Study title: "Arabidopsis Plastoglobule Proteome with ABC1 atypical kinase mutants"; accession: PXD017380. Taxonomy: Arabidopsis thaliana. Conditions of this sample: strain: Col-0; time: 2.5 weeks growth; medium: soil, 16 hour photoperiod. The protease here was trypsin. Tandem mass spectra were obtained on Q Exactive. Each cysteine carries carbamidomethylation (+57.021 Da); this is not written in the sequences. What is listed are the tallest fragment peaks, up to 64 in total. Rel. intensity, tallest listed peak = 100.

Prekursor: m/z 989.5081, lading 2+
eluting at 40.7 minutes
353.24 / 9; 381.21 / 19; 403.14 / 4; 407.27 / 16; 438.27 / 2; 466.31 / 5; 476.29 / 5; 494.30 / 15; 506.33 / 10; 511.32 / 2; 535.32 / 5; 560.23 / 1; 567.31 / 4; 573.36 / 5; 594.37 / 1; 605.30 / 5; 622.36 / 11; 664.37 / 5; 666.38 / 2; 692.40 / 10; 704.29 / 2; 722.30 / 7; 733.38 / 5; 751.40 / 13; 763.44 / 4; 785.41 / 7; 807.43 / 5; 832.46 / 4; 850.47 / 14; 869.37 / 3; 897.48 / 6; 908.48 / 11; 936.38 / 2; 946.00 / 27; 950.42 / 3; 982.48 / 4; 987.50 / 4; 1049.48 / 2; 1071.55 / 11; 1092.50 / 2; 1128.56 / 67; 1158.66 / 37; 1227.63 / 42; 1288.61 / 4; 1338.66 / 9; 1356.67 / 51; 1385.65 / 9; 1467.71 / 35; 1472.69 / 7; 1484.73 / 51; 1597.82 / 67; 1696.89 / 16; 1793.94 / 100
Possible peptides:
1. SPPVLQEVGYTDADVFIK (90%)
Share of listed intensity explained: 84%
Observed mass: 1977.002 Da
Order not fixed by the main ion series: A13-D14, F16-K18
What each peak is:
353.24 / 9 "?"; 381.21 / 19 "b4"; 403.14 / 4 "int(TDAD)"; 407.27 / 16 "y3"; 438.27 / 2 "int(PVLQ)"; 466.31 / 5 "a5"; 476.29 / 5 "b5-H2O"; 494.30 / 15 "b5"; 506.33 / 10 "y4"; 511.32 / 2 "?"; 535.32 / 5 "int(PPVLQ)"; 560.23 / 1 "?"; 567.31 / 4 "int(PVLQE)"; 573.36 / 5 "?"; 594.37 / 1 "a6"; 605.30 / 5 "?"; 622.36 / 11 "b6"; 664.37 / 5 "?"; 666.38 / 2 "?"; 692.40 / 10 "y6"; 704.29 / 2 "?"; 722.30 / 7 "?"; 733.38 / 5 "b7-H2O"; 751.40 / 13 "b7"; 763.44 / 4 "?"; 785.41 / 7 "?"; 807.43 / 5 "y7"; 832.46 / 4 "b8-H2O"; 850.47 / 14 "b8"; 869.37 / 3 "?"; 897.48 / 6 "y16(2+)"; 908.48 / 11 "y8"; 936.38 / 2 "?"; 946.00 / 27 "y17(2+)"; 950.42 / 3 "?"; 982.48 / 4 "?"; 987.50 / 4 "?"; 1049.48 / 2 "?"; 1071.55 / 11 "y9"; 1092.50 / 2 "?"; 1128.56 / 67 "y10"; 1158.66 / 37 "?"; 1227.63 / 42 "y11"; 1288.61 / 4 "?"; 1338.66 / 9 "y12-H2O"; 1356.67 / 51 "y12"; 1385.65 / 9 "?"; 1467.71 / 35 "y13-NH3"; 1472.69 / 7 "b14"; 1484.73 / 51 "y13"; 1597.82 / 67 "y14"; 1696.89 / 16 "y15"; 1793.94 / 100 "y16"